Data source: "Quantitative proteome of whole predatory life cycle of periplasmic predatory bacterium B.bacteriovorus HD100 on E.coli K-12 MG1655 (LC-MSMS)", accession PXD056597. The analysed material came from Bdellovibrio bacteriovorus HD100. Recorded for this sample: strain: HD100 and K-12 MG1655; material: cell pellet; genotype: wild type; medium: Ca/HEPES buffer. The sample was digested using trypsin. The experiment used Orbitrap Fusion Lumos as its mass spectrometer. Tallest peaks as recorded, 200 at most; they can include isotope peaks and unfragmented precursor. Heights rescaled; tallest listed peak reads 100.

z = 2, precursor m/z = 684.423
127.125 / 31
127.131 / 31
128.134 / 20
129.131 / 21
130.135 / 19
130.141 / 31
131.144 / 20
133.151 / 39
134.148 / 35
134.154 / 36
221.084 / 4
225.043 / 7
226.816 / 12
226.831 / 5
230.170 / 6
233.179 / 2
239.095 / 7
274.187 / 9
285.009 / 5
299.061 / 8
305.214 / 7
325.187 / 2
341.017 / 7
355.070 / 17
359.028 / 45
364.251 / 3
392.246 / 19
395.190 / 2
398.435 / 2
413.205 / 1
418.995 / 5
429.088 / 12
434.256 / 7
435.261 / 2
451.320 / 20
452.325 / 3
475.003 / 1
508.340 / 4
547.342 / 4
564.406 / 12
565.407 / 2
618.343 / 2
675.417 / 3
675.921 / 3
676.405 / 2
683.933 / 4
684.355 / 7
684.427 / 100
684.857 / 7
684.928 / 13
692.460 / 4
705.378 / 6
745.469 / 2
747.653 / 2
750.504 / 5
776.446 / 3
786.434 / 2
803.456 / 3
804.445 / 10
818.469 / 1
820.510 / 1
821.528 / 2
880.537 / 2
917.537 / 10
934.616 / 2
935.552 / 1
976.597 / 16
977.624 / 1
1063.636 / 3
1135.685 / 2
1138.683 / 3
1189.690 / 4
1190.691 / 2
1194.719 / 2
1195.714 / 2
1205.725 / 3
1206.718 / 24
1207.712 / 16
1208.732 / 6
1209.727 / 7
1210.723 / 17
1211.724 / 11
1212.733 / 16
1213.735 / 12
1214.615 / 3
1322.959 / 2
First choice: [+304.2071]-SPESVLK[+304.2071] (strong)
Modified residues: a TMTpro tag on the N-terminus and a TMTpro tag on K7 | Bonds covered: 5 of 6 | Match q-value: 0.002 | Protein match: Threonylcarbamoyl-AMP synthase (Bd0344, Q6MQW0) | Position in protein: 245-251 | Protein's organism: Bdellovibrio bacteriovorus | Neutral mass: 1366.831 Da
Ions assigned: y1 +K[+304.2071] (451.320) | y2 +L (564.406) | y4 +SV (750.504) | y6 +PE (976.597) | b1 +[+304.2071]-S (392.246) | b3 +PE (618.343) | b4 +S (705.378) | b5 +V (804.445) | b6 +L (917.537) | b5-H2O (786.434) | a1 (364.251) | a5 (776.446) | precursor-H2O++ (675.417) | precursor-NH3++ (675.921) | precursor++ (684.427) | int. PESV (413.205) | intact tag (305.214) | reporter ion (127.125) | reporter ion (127.131) | reporter ion (128.134) | reporter ion (129.131) | reporter ion (130.135) | reporter ion (130.141) | reporter ion (131.144) | reporter ion (133.151) | reporter ion (134.148) | reporter ion (134.154) | y1 isotope (452.325) | y2 isotope (565.407) | precursor++ isotope (684.928)